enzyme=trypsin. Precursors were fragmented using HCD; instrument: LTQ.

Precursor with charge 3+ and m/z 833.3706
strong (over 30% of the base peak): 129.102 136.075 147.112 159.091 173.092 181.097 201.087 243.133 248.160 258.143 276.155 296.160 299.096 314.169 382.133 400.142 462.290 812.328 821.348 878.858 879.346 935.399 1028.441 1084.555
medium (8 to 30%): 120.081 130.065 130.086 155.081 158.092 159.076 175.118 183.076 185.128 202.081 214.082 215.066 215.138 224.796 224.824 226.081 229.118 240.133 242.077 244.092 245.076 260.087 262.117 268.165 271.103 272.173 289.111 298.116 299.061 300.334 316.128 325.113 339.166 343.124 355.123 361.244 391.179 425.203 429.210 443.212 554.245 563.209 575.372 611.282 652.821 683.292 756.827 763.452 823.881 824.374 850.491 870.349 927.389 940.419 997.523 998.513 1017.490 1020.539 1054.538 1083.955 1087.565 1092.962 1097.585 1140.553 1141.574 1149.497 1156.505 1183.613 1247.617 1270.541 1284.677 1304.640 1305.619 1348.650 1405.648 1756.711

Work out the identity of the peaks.
y1-18: 129.102
y1-17: 130.086
imm(Y): 136.075
y1: 147.112
imm(W): 159.091
a2: 173.092
b2-18: 183.076
internal AL: 185.128
b2: 201.087
internal NS: 202.081
internal LE-28: 215.138
internal EN-18: 226.081
internal LD: 229.118
internal LE: 243.133
internal EN: 244.092
internal DE: 245.076
y2-18: 258.143
y2: 276.155
b3-18: 296.160
internal EW-18: 298.116
b3: 314.169
internal EW: 316.128
y3: 391.179
b4-18: 425.203
internal LEW: 429.210
b4: 443.212
y4: 554.245
b5-18: 611.282
y5: 683.292
y12^2+: 756.827
y6: 812.328
y13^2+: 821.348
y14-17^2+: 870.349
y14^2+: 878.858
y15^2+: 935.399
y7: 940.419
y16^2+: 1028.441
y17-18^2+: 1083.955
y17^2+: 1092.962
y18^2+: 1149.497
y9: 1156.505
y10: 1270.541
y14: 1756.711

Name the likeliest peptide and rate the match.
EALEWLDENQNSEKEEYDEK, high

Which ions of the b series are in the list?
b2, b3 and b4.

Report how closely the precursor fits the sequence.
Using the theoretical m/z of 833.3662, one obtains an error of +5.2 ppm.

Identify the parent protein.
Heat shock 70 kDa protein BIP1 (BIP1, Q9LKR3), residues 608 to 627 (other genes whose proteins hold it: 4).

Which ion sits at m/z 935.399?
m/z 935.399 is due to y15^2+, that is, the last 15 residues (LDENQNSEKEEYDEK), charge 2+.